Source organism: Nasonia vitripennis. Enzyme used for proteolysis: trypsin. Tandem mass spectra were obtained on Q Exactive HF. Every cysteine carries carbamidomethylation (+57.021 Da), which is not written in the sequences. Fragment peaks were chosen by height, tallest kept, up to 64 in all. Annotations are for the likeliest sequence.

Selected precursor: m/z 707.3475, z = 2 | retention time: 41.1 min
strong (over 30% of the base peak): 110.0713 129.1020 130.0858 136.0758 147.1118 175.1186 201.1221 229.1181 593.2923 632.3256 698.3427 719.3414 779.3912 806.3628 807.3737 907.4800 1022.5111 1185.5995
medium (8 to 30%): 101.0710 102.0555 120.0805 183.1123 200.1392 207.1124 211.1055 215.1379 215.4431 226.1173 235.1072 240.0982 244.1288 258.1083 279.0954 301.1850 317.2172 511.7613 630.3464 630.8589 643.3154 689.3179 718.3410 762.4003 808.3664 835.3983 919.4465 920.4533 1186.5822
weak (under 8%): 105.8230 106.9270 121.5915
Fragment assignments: 147.1118 y1, 317.2172 y3, 632.3256 y6, 779.3912 y7, 907.4800 y8, 1022.5111 y9, 511.7613 y9++, 593.2923 y10++, 229.1181 b2, 129.1020 y1-H2O, 130.0858 y1-NH3, 211.1055 b2-H2O, 102.0555 a1, 201.1221 a2, 698.3427 prec-H2O++, 244.1288 int DK, 279.0954 int YD, 120.0805 imm. F, 136.0758 imm. Y
Possible identities:
  EVYDKFGEEGLK [99%]
Monoisotopic mass: 1412.6824 Da
Precursor mass error: -1.4 ppm
Explained intensity: 58%
Bonds covered: 7 of 11
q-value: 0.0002
Protein match: J domain-containing protein (A0A7M7IRE2)
Position in protein: 62-73